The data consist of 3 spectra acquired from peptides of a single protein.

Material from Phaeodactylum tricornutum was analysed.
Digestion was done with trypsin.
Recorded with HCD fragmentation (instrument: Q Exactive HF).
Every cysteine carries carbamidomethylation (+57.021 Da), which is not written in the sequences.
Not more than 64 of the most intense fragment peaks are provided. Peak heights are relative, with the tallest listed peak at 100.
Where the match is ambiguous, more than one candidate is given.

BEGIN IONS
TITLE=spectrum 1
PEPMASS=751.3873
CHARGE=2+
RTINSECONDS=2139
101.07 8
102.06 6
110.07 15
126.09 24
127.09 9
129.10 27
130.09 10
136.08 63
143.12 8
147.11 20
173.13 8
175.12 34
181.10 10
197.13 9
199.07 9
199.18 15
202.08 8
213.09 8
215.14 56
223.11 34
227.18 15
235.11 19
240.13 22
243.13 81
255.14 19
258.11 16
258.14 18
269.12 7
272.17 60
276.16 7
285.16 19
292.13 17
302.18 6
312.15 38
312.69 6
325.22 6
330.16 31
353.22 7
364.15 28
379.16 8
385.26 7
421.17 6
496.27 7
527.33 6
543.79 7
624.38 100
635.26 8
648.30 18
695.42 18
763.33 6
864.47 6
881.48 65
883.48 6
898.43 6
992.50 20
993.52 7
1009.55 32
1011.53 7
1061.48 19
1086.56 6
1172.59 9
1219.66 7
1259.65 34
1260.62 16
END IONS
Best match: IESYQEGAPAAIPR (confidence 99%)
Peaks accounted for:
y1	175.12
y2	272.17
y3	385.26
y5	527.33
y6	624.38
y7	695.42
y9	881.48
y10	1009.55
y11	1172.59
y12	1259.65
b2	243.13
b3	330.16
y2-NH3	255.14
y10-H2O++	496.27
b3-H2O	312.15
a2	215.14
internal APA	240.13
internal QE	258.11
internal YQ	292.13
internal PAAI	353.22
internal SYQ	379.16
internal YQE	421.17
imm Q	101.07
imm E	102.06
imm Y	136.08

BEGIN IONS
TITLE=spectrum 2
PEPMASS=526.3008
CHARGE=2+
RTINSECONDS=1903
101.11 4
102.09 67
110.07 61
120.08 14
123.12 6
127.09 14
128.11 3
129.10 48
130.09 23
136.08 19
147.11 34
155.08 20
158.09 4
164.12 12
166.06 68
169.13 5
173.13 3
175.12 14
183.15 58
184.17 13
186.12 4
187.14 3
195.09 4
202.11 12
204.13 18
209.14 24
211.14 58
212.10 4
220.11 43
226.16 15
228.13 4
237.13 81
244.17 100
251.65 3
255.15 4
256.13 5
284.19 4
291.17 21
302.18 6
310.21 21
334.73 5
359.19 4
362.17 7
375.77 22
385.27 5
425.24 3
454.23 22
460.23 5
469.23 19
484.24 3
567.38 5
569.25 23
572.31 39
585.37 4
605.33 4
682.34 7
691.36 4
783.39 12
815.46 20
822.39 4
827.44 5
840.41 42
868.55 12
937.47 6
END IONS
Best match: VHPIVFDPK (confidence 99%)
Peaks accounted for:
y1	147.11
y2	244.17
y3	359.19
y5	605.33
y7	815.46
b2	237.13
y1-H2O	129.10
y1-NH3	130.09
y2-H2O	226.16
a2	209.14
internal PIV	310.21
internal VFD	362.17
internal PIVFD	572.31
imm K	101.11
imm H	110.07
imm F	120.08
Probably mixed in: LPGTIDYSGK, charge 2, m/z 525.78; its peaks: y2 204.13, b2 211.14, y3 291.17, y4 454.23, y5 569.25, y6 682.34, y7 783.39, y8 840.41, y9 937.47

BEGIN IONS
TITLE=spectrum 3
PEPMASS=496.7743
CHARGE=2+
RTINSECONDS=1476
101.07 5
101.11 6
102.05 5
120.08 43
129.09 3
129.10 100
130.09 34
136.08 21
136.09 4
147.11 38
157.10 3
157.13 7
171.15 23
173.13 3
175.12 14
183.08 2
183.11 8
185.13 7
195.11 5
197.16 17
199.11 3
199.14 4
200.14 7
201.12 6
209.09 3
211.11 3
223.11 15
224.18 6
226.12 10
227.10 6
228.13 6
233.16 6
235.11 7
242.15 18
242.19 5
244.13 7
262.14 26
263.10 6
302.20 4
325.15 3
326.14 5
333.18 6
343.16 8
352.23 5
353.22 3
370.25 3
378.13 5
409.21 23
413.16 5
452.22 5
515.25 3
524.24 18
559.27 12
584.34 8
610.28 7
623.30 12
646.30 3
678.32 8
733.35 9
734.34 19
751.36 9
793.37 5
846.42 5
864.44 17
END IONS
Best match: KLQVDFDK (confidence 99%)
Peaks accounted for:
y1	147.11
y2	262.14
y3	409.21
y4	524.24
y5	623.30
y6	751.36
y7	864.44
b2	242.19
b3	370.25
b5	584.34
b7	846.42
y1-H2O	129.10
y1-NH3	130.09
y2-H2O	244.13
y6-H2O	733.35
y6-NH3	734.34
b2-H2O	224.18
b3-H2O	352.23
b3-NH3	353.22
a1	101.11
internal QV-CO	200.14
internal QV	228.13
internal DF-CO	235.11
internal LQ	242.15
internal DF	263.10
internal QVD	343.16
internal DFD	378.13
imm Q	101.07
imm F	120.08

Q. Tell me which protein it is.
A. Carbonic anhydrase (CA, Q945G8).

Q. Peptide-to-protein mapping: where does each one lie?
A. IESYQEGAPAAIPR (226-239), VHPIVFDPK (240-248), KLQVDFDK (254-261).

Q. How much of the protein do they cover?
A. Of 282 residues, they cover 31 (11%).